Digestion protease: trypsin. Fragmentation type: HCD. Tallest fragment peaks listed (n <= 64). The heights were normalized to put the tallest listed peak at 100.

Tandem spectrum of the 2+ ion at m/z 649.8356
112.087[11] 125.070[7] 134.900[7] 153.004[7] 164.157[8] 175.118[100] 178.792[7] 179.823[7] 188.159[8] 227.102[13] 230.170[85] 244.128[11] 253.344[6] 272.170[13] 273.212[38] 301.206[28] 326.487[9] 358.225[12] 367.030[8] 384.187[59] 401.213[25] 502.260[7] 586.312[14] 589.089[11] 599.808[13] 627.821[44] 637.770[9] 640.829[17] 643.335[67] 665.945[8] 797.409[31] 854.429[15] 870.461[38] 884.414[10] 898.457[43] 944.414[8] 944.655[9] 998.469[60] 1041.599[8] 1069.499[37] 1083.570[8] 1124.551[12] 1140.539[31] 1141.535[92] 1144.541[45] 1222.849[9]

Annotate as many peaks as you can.
* 175.118 = y_1
* 401.213 = y_3
* 502.260 = y_4
* 884.414 = y_10
* 998.469 = y_12
* 301.206 = b_1
* 358.225 = b_2
* 586.312 = b_6
* 643.335 = b_7
* 797.409 = b_9
* 898.457 = b_10
* 1124.551 = b_12
* 384.187 = y_3-NH3
* 273.212 = a_1
* 870.461 = a_10
* 640.829 = prec-H2O^2
* 227.102 = int PE
* 112.087 = immonium R-NH3
* 230.170 = cleaved tag

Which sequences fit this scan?
(+229.16)-AGGGGGGPGTPER
Reliability: confident, 99%
Also possible: none

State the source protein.
Uncharacterized protein (CHLRE_14g630200v5, A0A2K3CYM6), residues 177 to 189.